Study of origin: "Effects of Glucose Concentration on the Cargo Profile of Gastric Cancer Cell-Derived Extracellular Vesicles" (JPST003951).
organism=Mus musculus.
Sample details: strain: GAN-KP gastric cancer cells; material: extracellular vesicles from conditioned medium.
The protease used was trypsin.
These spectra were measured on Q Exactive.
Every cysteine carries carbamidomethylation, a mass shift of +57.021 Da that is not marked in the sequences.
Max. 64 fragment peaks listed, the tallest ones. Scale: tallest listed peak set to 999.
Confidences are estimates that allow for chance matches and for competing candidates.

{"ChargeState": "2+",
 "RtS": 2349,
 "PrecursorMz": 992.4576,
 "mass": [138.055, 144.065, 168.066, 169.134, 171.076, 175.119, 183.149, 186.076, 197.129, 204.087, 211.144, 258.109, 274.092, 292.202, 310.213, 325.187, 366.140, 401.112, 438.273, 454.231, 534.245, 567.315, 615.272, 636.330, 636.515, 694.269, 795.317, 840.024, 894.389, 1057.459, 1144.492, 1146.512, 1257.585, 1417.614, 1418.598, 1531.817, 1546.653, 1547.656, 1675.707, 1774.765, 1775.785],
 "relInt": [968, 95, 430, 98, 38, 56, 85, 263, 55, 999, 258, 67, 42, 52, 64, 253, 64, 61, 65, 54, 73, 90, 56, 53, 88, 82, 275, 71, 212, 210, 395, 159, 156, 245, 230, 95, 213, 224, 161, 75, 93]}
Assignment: LPVQECLSYVTCAQCR
Est. probability: 0.99
Mods: only the fixed ones
Elemental formula: C82H134N24O27S3
Precursor error: -0.3 ppm
Matched intensity: 42%
Backbone bonds with an ion: 12 of 15
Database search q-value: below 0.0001
Observed mass: 1982.901 Da
Labelled peaks: 175.119 [y1]; 183.149 [a2]; 211.144 [b2]; 292.202 [b3-H2O]; 310.213 [b3]; 325.187 [int. PVQ]; 438.273 [b4]; 454.231 [int. PVQE]; 534.245 [y4]; 567.315 [b5]; 694.269 [y5]; 795.317 [y6]; 894.389 [y7]; 1057.459 [y8]; 1144.492 [y9]; 1257.585 [y10]; 1417.614 [y11]; 1546.653 [y12]; 1547.656 [y12 iso1]